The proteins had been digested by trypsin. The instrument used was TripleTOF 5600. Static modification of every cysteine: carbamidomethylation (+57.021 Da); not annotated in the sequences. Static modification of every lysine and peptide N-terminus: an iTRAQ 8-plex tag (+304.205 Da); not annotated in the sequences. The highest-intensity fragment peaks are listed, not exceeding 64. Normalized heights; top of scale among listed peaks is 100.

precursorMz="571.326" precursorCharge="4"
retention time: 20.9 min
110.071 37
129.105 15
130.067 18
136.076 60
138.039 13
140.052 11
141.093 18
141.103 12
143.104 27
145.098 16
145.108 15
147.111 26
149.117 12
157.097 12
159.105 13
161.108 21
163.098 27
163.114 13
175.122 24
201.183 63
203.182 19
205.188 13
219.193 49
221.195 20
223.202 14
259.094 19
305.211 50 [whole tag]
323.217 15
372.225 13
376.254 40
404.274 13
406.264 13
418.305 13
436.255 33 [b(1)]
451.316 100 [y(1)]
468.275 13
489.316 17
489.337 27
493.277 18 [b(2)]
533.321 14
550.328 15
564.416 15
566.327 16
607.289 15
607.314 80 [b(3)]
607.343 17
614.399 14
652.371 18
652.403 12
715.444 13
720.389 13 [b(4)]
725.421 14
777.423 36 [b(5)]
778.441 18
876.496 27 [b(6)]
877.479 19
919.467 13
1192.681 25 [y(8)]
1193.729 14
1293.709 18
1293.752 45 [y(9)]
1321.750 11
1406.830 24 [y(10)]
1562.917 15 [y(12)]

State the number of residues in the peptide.
Its length is 16 residues.

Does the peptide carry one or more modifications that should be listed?
None.

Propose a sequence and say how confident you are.
MGNIGVLTGTQGEIRK
Assignment confidence: 0.90

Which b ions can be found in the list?
b1, b2, b3, b4, b5 and b6.

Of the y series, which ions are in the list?
y1, y8, y9, y10 and y12.

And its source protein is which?
peroxidase (Ahy_A04g020868, A0A445DIV1), residues 309 to 324.